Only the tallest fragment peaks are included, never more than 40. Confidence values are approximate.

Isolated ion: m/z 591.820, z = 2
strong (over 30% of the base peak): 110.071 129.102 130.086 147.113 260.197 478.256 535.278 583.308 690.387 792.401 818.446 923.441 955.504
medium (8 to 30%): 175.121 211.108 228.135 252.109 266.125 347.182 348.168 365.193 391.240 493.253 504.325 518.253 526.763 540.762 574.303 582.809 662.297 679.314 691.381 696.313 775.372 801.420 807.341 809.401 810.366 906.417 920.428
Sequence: LNHQGELMLK
Estimated probability: 99%
Modifications: none | Chemical formula: C51H87N15O15S | Matched intensity: 87% | Precursor neutral mass: 1181.625 Da
Ion assignments: 147.11 is y1, 260.20 is y2, 391.24 is y3, 504.33 is y4, 690.39 is y6, 818.45 is y7, 955.50 is y8, 478.26 is y8²⁺, 535.28 is y9²⁺, 228.14 is b2, 365.19 is b3, 493.25 is b4, 679.31 is b6, 792.40 is b7, 923.44 is b8, 129.10 is y1-H2O, 130.09 is y1-NH3, 801.42 is y7-NH3, 526.76 is y9-NH3²⁺, 211.11 is b2-NH3, 347.18 is b3-H2O, 348.17 is b3-NH3, 775.37 is b7-NH3, 906.42 is b8-NH3, 582.81 is precursor-H2O²⁺, 583.31 is precursor-NH3²⁺, 252.11 is internal-NH, 266.13 is internal-HQ, 110.07 is imm H

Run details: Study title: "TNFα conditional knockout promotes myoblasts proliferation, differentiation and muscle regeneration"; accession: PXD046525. The sample comes from Mus musculus. Sample conditions: material: primary myoblasts; genotype: floxed control (Tnf flox); time: 2 days differentiation; extract: nuclear protein fraction. Digestion was done with trypsin. Which instrument and fragmentation? Orbitrap Exploris 480 and HCD.